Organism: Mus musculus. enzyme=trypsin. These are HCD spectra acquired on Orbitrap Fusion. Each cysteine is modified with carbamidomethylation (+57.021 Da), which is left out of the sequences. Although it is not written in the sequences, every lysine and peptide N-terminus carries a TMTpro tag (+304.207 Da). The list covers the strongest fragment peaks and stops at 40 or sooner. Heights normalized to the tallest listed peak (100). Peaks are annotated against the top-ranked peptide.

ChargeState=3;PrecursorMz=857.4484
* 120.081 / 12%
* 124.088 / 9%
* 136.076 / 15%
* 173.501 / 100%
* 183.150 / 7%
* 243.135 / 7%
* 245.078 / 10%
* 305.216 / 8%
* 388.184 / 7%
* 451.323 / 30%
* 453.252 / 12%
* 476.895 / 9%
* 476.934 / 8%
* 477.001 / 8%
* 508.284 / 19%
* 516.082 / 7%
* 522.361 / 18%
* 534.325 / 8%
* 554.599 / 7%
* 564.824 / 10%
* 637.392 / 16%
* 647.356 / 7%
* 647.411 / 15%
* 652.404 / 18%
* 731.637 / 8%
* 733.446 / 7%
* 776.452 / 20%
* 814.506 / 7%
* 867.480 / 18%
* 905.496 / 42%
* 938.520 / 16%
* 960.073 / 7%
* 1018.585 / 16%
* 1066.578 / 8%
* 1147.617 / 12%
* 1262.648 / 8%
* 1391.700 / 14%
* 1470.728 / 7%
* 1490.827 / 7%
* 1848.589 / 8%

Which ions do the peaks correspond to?
| m/z | ion |
|---|---|
| 243.135 | int(LE) |
| 245.078 | int(ED) |
| 305.216 | whole tag |
| 451.323 | y1 |
| 522.361 | y2 |
| 534.325 | b2 |
| 637.392 | y3 |
| 647.411 | b3 |
| 776.452 | b4 |
| 867.480 | y5 |
| 905.496 | b5 |
| 938.520 | y6 |
| 1018.585 | b6 |
| 1066.578 | y7 |
| 1147.617 | b7 |
| 1262.648 | b8 |
| 1391.700 | b9 |

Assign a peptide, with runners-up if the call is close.
TQLEELEDELQATEDAK
Confidence: 99%

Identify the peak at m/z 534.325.
The signal at m/z 534.325 is annotated b2: the first 2 residues (TQ), charge 1+.

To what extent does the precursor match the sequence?
The expected m/z is 857.4491, making the error -0.9 ppm.